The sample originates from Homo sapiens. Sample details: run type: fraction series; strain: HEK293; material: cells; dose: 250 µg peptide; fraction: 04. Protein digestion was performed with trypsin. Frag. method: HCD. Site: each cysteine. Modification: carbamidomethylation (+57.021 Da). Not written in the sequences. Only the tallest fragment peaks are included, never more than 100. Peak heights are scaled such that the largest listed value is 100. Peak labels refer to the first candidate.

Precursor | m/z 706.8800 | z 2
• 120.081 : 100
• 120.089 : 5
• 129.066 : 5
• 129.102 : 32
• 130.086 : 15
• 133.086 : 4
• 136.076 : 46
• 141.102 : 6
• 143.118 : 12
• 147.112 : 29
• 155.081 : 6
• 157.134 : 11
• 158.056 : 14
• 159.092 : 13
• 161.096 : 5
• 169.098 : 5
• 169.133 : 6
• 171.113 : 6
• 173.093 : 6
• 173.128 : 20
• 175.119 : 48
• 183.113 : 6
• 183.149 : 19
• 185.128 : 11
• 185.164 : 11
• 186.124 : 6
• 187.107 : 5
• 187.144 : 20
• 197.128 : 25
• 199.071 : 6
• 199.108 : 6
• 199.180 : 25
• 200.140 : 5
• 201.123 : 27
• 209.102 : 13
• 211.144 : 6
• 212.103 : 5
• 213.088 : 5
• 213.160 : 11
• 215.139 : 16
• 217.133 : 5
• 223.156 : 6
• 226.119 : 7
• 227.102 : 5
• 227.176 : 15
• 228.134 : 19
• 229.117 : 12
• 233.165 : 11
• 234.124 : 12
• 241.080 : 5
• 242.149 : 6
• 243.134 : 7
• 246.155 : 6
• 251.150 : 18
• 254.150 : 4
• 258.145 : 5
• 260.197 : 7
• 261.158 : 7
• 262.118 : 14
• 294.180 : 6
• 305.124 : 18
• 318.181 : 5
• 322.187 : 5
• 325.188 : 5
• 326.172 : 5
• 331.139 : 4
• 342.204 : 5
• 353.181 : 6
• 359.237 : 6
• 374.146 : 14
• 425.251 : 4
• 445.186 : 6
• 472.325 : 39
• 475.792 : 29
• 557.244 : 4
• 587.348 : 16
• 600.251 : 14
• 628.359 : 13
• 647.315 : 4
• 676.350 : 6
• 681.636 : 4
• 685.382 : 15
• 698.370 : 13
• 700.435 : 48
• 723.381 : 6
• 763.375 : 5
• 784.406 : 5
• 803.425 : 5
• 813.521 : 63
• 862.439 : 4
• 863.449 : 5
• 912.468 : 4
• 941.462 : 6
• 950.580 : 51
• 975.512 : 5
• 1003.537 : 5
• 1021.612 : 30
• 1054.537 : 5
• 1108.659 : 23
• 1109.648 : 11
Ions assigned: y1 (175.119); y2 (246.155); y3 (359.237); y4 (472.325); y5 (587.348); y6 (700.435); y7 (813.521); y8 (950.580); y8²⁺ (475.792); y9 (1021.612); y10 (1108.659); y11²⁺ (628.359); b1 (158.056); b2 (305.124); b5 (600.251); b8 (941.462); b9 (1054.537); y6-NH3²⁺ (342.204); b3-H2O (374.146); b4-H2O (445.186); p-NH3²⁺ (698.370); internal-LA-CO (157.134); internal-LA (185.128); internal-LL-CO (199.180); internal-LD-CO (201.123); internal-AH (209.102); internal-HL-CO (223.156); internal-LL (227.176); internal-LD (229.117); internal-HL (251.150); internal-AHL (322.187); immonium F (120.081)
Sequence: [Carbamyl]-NFSAHLLDLLAR [high]
Molecular formula: C63H101N19O18 | Monoisotopic mass: 1411.7572 Da | Precursor error: -8.3 ppm | Intensity explained: 54% | Cleavages seen: 11 of 11 | From protein: Gamma-tubulin complex component 2 (TUBGCP2, Q9BSJ2) | Residues: 828-839 | Protein's organism: Homo sapiens | Measured neutral mass: 1411.745 Da